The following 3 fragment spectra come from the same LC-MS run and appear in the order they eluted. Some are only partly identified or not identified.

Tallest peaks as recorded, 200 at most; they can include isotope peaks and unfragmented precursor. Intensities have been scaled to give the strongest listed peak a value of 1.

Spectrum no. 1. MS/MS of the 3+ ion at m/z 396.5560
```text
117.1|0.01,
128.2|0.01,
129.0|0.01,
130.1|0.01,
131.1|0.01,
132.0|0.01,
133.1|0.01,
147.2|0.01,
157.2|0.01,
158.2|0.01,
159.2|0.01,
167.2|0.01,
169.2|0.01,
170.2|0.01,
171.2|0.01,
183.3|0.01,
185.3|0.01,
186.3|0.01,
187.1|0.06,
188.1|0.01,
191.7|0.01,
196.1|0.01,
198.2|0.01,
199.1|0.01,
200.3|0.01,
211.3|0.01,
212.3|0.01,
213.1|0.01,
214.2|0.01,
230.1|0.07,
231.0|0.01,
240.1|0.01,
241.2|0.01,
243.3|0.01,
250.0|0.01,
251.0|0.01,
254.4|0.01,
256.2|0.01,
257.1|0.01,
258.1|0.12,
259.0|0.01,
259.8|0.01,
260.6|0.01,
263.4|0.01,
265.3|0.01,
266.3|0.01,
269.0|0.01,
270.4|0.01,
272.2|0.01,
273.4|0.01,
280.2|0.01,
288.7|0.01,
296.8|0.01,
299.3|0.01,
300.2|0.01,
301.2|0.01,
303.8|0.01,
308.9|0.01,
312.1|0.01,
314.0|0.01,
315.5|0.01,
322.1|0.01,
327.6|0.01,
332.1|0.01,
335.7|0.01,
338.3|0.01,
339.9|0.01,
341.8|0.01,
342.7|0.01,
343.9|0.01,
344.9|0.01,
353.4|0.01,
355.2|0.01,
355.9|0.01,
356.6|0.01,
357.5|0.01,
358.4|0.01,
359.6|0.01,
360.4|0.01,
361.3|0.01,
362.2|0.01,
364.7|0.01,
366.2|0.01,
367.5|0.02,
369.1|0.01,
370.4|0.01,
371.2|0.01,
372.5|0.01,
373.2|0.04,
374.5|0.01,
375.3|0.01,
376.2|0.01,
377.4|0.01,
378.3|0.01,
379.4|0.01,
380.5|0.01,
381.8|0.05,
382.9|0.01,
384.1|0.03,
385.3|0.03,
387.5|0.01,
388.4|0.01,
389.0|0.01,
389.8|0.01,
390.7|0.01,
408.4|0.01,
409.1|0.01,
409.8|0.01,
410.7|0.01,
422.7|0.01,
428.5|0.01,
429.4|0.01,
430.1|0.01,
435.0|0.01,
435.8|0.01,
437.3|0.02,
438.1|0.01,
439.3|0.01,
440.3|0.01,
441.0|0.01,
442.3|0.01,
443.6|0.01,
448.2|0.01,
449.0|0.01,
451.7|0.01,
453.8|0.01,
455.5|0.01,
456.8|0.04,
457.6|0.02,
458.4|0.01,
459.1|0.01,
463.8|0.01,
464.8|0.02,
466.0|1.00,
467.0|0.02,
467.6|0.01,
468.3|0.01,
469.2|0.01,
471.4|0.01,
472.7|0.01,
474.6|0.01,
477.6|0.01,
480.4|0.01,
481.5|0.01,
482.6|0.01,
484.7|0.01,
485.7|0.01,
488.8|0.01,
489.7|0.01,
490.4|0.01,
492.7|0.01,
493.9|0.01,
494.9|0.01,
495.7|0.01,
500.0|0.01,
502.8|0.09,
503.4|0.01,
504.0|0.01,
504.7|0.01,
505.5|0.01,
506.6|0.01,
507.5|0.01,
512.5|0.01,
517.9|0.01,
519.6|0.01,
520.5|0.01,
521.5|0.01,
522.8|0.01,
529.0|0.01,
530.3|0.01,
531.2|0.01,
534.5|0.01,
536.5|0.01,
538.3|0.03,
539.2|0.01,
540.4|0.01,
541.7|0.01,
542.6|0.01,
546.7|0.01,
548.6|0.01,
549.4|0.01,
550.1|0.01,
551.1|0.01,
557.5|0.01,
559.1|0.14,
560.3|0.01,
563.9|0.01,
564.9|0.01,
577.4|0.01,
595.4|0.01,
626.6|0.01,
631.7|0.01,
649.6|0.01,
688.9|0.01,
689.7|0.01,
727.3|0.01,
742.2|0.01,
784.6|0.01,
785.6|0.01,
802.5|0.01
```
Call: AWGGK[Carbamidomethyl]KENLK (prob. 30%) or AWGGKK[Carbamidomethyl]ENLK (prob. 30%) or AWGGKKE[Carbamidomethyl]NLK (prob. 15%)
Same sequence; the site is what is uncertain.
Fragment assignments under the best match:
a2: 230.1
b2: 258.1
y9^3: 373.2
b8^2: 464.8
y8^2: 466.0
y9^2: 559.1

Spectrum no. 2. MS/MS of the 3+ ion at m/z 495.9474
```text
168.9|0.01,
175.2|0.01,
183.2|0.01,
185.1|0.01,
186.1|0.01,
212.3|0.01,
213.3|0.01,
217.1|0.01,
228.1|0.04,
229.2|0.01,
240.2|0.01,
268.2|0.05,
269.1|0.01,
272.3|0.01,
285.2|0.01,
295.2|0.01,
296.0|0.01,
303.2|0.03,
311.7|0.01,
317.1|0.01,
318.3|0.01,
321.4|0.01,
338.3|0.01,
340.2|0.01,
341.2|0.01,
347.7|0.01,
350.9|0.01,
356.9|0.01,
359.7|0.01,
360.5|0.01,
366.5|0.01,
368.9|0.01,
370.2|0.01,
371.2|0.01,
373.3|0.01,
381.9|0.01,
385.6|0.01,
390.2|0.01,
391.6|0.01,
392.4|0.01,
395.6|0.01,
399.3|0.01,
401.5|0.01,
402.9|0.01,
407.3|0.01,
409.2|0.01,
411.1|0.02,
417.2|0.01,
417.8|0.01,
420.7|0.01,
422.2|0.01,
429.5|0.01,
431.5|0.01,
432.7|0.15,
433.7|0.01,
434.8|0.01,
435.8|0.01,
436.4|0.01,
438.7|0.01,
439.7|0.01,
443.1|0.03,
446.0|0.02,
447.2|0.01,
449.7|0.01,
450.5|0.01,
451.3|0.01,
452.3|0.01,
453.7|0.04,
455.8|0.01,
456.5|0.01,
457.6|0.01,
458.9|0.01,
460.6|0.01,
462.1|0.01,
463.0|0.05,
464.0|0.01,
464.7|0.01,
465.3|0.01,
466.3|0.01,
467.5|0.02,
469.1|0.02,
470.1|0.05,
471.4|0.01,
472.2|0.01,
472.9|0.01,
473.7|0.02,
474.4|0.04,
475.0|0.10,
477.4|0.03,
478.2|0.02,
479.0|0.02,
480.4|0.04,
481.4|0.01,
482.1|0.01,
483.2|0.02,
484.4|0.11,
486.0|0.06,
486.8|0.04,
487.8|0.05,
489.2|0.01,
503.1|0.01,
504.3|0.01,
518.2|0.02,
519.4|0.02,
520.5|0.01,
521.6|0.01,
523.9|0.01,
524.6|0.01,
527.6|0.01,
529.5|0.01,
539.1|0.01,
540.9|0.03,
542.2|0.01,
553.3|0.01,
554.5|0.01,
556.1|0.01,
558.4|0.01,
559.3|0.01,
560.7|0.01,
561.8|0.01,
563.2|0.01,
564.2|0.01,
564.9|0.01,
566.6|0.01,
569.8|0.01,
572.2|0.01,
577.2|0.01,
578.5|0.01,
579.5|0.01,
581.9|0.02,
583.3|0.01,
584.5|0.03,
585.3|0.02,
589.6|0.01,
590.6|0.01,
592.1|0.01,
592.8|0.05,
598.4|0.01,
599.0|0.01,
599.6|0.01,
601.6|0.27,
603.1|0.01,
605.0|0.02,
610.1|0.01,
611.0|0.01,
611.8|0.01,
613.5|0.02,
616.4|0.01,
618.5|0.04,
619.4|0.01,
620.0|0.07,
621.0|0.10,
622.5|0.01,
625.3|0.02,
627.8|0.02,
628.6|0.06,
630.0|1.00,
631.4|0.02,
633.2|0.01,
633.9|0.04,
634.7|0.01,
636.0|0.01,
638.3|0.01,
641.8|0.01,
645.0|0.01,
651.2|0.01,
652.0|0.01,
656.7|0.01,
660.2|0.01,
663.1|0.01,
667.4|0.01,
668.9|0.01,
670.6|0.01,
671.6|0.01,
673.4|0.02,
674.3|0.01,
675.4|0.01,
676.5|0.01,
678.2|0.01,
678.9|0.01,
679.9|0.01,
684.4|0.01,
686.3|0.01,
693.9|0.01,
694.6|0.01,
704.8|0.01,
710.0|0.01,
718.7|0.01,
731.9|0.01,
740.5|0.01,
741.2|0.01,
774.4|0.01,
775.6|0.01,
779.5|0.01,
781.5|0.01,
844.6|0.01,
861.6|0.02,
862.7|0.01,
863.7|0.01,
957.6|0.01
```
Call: VKPDK[Carbamidomethyl]SGVVTDGVK (prob. 25%) or [Carbamidomethyl]-VKPDKSGVVTDGVK (prob. 15%) or VK[Carbamidomethyl]PDKSGVVTDGVK (prob. 15%) or VKPD[Carbamidomethyl]KSGVVTDGVK (prob. 10%)
Same sequence; the site is what is uncertain.
Fragment assignments under the best match:
y3: 303.2
b9^2: 484.4
y5: 519.4
y5 M+1: 520.5
y6: 618.5
y6 M+1: 619.4
b12^2 or y12-H2O^2: 621.0
y12^2: 630.0

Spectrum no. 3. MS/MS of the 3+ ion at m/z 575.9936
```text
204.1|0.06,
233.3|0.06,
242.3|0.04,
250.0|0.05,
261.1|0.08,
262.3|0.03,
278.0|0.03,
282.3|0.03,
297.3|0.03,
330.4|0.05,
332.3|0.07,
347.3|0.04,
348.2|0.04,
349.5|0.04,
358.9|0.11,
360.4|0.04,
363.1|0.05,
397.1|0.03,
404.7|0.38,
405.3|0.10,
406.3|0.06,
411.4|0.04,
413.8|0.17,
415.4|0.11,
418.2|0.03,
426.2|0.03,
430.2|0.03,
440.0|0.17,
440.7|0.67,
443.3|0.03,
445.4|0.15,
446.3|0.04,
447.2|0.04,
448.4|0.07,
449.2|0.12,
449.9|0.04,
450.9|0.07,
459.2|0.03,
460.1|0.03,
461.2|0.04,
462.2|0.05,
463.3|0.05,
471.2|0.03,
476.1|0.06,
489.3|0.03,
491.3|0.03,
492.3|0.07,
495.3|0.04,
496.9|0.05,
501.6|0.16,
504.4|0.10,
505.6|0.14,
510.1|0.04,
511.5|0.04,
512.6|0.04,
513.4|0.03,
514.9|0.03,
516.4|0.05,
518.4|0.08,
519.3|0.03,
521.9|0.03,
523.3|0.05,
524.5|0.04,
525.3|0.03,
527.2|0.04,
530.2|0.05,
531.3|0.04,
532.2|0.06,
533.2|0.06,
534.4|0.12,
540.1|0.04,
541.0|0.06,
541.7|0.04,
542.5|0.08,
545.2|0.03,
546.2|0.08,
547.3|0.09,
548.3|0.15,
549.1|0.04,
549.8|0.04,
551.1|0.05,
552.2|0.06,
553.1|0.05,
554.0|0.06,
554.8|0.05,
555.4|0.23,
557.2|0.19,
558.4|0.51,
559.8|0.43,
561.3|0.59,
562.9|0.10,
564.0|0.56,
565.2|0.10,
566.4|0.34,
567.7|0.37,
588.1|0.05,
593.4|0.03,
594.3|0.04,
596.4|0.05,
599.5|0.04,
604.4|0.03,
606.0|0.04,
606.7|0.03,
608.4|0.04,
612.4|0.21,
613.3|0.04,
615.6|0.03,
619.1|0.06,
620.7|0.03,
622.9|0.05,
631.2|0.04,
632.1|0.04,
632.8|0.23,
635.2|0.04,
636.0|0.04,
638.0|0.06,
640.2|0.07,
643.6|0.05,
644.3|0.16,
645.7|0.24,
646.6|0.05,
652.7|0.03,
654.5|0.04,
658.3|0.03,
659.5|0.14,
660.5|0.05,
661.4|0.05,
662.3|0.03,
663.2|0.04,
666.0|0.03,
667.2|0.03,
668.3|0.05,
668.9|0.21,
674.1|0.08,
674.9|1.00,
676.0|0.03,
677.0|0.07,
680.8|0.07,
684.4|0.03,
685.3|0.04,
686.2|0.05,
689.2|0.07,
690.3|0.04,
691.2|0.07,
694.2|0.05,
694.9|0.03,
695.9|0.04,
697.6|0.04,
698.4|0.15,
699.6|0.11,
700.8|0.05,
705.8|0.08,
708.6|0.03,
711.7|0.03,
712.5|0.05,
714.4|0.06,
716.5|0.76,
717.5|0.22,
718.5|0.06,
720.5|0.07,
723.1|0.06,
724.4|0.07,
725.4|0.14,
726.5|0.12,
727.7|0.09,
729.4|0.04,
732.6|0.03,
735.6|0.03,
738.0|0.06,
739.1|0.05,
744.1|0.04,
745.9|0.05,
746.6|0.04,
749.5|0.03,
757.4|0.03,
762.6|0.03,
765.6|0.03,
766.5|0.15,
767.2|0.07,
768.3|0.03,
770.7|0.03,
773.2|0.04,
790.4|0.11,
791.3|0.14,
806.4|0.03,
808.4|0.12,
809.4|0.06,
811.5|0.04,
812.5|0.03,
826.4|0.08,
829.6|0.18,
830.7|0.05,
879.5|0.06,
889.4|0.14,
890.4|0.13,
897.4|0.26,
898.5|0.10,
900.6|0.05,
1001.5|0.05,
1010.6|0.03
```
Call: LREAAALGDIRE[Carbamidomethyl]VQK (prob. 45%)
Fragment assignments:
y5^2: 358.9
y6^2: 415.4
b9^2: 449.2
y8^2: 501.6
b6: 612.4
b6 M+1: 613.3
y5-H2O: 698.4
y5: 716.5
y5 M+1: 717.5
b7: 725.4
b14^2: 790.4
y6: 829.6
y6 M+1: 830.7
b9: 897.4
b9 M+1: 898.5
y8: 1001.5
b10: 1010.6

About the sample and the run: Sample species: Mus musculus. Proteins were subjected to digestion with trypsin. The instrument in this experiment was LTQ Orbitrap Elite; ions were fragmented by CID. Fragment m/z values are accurate only to about 0.5.